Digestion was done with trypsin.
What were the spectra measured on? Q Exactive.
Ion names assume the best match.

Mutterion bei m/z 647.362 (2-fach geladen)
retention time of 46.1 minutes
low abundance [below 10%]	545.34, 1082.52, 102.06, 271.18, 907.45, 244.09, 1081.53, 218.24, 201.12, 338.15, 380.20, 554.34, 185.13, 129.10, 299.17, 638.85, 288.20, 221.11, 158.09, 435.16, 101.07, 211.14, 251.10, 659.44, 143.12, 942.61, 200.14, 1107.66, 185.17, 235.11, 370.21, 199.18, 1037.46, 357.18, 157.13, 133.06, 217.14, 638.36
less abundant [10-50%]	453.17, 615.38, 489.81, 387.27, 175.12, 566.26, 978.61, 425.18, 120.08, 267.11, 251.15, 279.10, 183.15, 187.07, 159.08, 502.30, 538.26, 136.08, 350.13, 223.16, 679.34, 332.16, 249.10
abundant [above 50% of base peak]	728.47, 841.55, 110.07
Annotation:
- y6, 728.47
- y7, 841.55
- H immonium, 110.07
- b4, 453.17
- y5, 615.38
- y8²⁺, 489.81
- y3, 387.27
- y1, 175.12
- b5, 566.26
- y8, 978.61
- a4, 425.18
- internal-EH, 267.11
- internal-HL, 251.15
- b2, 187.07
- a2, 159.08
- y4, 502.30
- a5, 538.26
- internal-HL-CO, 223.16
- b6, 679.34
- internal-EH-H2O, 249.10
- E immonium, 102.06
- y2-NH3, 271.18
- b8, 907.45
- internal-AEH, 338.15
- internal-EHL, 380.20
- parent-NH3²⁺, 638.85
- y2, 288.20
- y1-NH3, 158.09
- b4-H2O, 435.16
- y9, 1107.66
- parent-H2O²⁺, 638.36
Assignment: DAEHLIIDVIR, 0.99
Formula: C57H96N16O18; Monoisotopic mass: 1292.7089 Da; Explained intensity: 77%; Bonds covered: 9 of 10; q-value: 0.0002; Stretches of unproven order: D1-A2